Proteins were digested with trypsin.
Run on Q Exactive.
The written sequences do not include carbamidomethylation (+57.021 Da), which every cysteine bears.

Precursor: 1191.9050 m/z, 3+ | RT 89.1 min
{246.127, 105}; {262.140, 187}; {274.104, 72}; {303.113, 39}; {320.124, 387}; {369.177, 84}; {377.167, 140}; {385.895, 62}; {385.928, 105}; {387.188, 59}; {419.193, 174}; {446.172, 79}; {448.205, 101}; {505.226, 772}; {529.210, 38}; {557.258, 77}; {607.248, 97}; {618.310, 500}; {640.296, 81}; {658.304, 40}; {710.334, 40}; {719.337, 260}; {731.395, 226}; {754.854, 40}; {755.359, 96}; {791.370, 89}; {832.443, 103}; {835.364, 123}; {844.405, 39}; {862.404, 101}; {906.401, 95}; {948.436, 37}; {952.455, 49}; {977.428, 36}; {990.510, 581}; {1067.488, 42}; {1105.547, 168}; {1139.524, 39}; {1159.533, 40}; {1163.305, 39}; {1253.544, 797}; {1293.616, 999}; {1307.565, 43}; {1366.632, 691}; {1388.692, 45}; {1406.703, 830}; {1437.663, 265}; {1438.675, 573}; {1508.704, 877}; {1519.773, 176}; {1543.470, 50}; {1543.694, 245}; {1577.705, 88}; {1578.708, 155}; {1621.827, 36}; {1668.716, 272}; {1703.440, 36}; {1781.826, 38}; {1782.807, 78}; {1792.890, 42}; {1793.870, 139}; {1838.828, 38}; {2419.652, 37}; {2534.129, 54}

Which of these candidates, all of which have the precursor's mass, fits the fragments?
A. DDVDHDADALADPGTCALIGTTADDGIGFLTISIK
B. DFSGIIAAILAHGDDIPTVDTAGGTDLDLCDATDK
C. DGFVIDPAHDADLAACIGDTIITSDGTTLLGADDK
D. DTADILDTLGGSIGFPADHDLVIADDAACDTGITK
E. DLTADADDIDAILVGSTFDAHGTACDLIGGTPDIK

C: DGFVIDPAHDADLAACIGDTIITSDGTTLLGADDK.

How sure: 0.99
Peaks accounted for: {"y13": 1293.616, "b15": 1508.704, "y14": 1406.703, "b12": 1253.544, "y5": 505.226, "b13": 1366.632, "y10": 990.510, "y6": 618.310, "b3": 320.124, "b14": 1437.663, "b14^2": 719.337, "y7": 731.395, "y2": 262.140, "y15": 1519.773, "b4": 419.193, "y11": 1105.547, "y3": 377.167, "y8": 832.443, "y4": 448.205, "PAHDAD internal": 607.248, "CIGD internal": 446.172, "GDT internal": 274.104, "IGDT internal": 387.188, "b9": 952.455, "y14-H2O": 1388.692, "y18": 1792.890, "b10": 1067.488, "b15^2": 754.854, "b14-H2O^2": 710.334, "AAC internal": 303.113, "b17": 1781.826, "b18": 1838.828, "b19^2": 977.428}